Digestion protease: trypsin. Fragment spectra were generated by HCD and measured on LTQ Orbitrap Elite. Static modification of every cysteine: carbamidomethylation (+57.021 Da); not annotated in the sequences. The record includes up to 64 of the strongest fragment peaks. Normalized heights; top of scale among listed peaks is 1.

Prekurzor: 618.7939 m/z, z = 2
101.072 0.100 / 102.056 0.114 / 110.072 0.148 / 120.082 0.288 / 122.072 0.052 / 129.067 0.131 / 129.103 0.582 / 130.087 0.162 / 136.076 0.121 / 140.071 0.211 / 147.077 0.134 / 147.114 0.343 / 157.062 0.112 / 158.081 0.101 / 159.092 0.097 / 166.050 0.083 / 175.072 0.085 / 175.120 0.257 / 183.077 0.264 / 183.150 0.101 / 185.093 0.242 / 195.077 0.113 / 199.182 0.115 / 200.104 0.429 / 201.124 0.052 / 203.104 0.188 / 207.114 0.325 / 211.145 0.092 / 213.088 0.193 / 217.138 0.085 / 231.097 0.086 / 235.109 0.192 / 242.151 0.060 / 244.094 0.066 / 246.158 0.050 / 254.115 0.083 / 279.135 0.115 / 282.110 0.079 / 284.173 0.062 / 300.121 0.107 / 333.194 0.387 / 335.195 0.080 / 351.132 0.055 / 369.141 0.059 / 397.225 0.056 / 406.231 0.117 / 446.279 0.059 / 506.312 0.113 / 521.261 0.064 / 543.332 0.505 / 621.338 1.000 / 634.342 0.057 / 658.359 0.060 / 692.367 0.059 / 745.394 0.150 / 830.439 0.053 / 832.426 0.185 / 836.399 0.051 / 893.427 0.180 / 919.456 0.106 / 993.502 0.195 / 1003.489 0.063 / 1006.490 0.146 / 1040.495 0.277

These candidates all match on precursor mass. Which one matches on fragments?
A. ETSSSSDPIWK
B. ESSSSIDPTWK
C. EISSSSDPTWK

Selected: A, ETSSSSDPIWK.

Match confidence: 99%
Assigned peaks: 129.103 y(1)-H2O; 543.332 y(4); 333.194 y(2); 147.114 y(1); 213.088 b(2)-H2O; 203.104 a(2); 832.426 y(7); 130.087 y(1)-NH3; 745.394 y(6); 1006.490 y(9); 102.056 a(1); 300.121 b(3)-H2O; 919.456 y(8); 159.092 Imm-W; 231.097 b(2); 658.359 y(5); 446.279 y(3); 397.225 PIW internal